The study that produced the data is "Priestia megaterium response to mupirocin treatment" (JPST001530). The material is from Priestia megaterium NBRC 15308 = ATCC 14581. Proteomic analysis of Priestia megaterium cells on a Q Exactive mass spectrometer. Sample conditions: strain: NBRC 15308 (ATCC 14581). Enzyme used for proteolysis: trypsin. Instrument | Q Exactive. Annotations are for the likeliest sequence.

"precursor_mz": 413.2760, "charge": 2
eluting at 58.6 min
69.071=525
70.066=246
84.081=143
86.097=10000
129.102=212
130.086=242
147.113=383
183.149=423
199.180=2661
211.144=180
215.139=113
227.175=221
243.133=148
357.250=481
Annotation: imm P at 70.07; imm K-17 at 84.08; imm L/I at 86.10; y1-18 at 129.10; y1-17 at 130.09; y1 at 147.11; internal LP-28 at 183.15; a2 at 199.18; internal LP at 211.14; internal IE-28 at 215.14; b2 at 227.18; internal IE at 243.13; y3 at 357.25
First choice: IIELPIK, 80%
Measured neutral mass: 824.537 Da